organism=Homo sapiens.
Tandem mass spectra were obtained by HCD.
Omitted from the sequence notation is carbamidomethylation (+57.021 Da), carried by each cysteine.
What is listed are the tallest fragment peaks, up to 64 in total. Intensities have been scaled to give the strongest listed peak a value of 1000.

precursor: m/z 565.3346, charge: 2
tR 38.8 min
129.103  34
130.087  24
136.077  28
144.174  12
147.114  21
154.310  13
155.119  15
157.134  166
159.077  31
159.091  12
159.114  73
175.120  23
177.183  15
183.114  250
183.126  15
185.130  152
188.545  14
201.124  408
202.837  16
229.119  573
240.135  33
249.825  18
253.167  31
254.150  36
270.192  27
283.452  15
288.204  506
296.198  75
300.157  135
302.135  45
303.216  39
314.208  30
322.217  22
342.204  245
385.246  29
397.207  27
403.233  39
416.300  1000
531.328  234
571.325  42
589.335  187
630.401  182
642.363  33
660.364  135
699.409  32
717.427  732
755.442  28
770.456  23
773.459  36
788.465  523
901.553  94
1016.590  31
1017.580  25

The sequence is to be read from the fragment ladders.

The precursor sits at m/z 565.3346 with charge 2+, so the neutral mass is 1128.655 Da.

y series, read from the C-terminus, beginning at water plus a proton (19.018):
y1 147.114: +128.096 = K
y2 303.216: +156.102 = R
y3 416.300: +113.084 = L/I
y4 531.328: +115.028 = D
y5 630.401: +99.073 = V
y6 717.427: +87.026 = S
y7 788.465: +71.038 = A
y8 901.553: +113.088 = L/I
y9 1016.590: +115.037 = D
Subtracting the last y ion from MH+: 113.07 = L/I

The b ions, taken from the N-terminus, build up from a proton (1.007):
b2 229.119: +228.112 = a gap that could be D + L/I, or E + V, or M + P
b3 342.204: +113.085 = L/I

The peptide in the match is LDLASVDLRK, at 1128.650 Da by calculation. Note that the steps do not separate L from I.

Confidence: secure, 99%
Fragment assignments:
* 147.11 = y1
* 303.22 = y2
* 416.30 = y3
* 531.33 = y4
* 630.40 = y5
* 717.43 = y6
* 788.47 = y7
* 901.55 = y8
* 1016.59 = y9
* 229.12 = b2
* 342.20 = b3
* 129.10 = y1-H2O
* 130.09 = y1-NH3
* 770.46 = y7-H2O
* 201.12 = a2
* 314.21 = a3
* 157.13 = internal LA-CO
* 159.08 = internal AS
* 185.13 = internal LA
* 270.19 = internal LR
* 300.16 = internal DLA
* 302.14 = internal SVD